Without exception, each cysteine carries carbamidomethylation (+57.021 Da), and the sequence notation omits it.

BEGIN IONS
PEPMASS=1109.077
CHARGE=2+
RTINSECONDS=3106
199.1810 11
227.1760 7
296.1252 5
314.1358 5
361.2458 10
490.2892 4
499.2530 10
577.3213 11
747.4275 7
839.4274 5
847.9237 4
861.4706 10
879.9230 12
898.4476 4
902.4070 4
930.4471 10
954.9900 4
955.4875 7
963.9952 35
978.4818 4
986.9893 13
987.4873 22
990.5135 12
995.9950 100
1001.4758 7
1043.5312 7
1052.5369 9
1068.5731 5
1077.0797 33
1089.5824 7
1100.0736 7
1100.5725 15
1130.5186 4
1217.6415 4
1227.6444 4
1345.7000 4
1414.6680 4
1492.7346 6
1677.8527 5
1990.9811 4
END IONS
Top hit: ILPSEGKM[Oxidation]QQVENGLSEKTL - 99%
Modified residues: oxidation on M8
Elemental formula: C94H161N25O34S
Calculated mass: 2216.1358 Da
Share of listed intensity explained: 84%
Bonds covered: 14 of 19
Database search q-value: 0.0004
Source protein: Plasma serine protease inhibitor (SERPINA5, P05154)
Species: Homo sapiens
Precursor neutral mass: 2216.139 Da
Labelled peaks: 199.1810 is a(2); 227.1760 is b(2); 296.1252 is internal PSE-18; 314.1358 is internal PSE; 361.2458 is y(3); 490.2892 is y(4); 499.2530 is internal PSEGK; 577.3213 is y(5); 747.4275 is y(7); 839.4274 is y(15)^2+; 861.4706 is y(8); 963.9952 is y(18)-64^2+; 986.9893 is y(18)-18^2+; 987.4873 is y(18)-17^2+; 990.5135 is y(9); 995.9950 is y(18)^2+; 1043.5312 is b(19)^2+; 1052.5369 is y(19)^2+; 1077.0797 is prec-64^2+; 1089.5824 is y(10); 1100.0736 is prec-18^2+; 1100.5725 is prec-17^2+; 1217.6415 is y(11); 1227.6444 is b(11); 1345.7000 is y(12); 1492.7346 is y(13); 1677.8527 is y(15); 1990.9811 is y(18)

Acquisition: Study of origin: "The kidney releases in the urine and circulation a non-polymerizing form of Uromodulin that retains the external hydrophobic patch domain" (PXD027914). Sample species: Homo sapiens. Sample details: method: Orbitrap Fusion Lumos, chymotrypsin digest, EThcD. Protease: chymotrypsin. Note that fragmentation was by HCD.